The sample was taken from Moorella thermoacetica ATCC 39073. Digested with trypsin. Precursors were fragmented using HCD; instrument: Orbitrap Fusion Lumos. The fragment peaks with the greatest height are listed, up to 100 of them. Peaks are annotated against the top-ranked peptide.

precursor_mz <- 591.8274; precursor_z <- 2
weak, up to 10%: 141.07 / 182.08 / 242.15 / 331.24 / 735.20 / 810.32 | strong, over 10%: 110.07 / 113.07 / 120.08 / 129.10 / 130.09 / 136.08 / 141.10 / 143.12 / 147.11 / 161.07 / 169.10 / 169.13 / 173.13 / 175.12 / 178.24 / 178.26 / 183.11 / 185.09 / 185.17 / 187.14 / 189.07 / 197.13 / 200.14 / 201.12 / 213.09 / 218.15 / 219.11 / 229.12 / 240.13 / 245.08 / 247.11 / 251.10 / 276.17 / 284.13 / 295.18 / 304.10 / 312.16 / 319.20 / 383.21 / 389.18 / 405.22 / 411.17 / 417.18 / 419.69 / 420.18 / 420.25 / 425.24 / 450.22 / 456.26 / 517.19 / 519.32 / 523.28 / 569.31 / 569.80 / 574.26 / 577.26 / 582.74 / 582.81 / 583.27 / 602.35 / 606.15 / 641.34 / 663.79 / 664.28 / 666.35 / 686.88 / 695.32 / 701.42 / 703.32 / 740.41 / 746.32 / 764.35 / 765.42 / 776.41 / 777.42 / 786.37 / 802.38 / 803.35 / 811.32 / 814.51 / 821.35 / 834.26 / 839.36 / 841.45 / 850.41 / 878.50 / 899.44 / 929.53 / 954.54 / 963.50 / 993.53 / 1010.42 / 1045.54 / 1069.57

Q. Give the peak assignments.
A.
- 175.12: y1+
- 201.12: a2+
- 229.12: b2+
- 425.24: b4-H2O+
- 456.26: y4+
- 641.34: y6+
- 740.41: y7+
- 841.45: y8+
- 954.54: y9+
- 1069.57: y10+

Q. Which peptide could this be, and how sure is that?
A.
  LDLTVGQPSPR - 99%
Looks chimeric with: GMDIVM(+15.99)VTTAK, charge 2, m/z 591.30; its peaks: y1+ 147.11, b2+ 189.07, y2+ 218.15, b3+ 304.10, y3+ 319.20, b4+ 417.18, y4+ 420.25, y5+ 519.32, y6+ 666.35, y7+ 765.42, y8+ 878.50, y9+ 993.53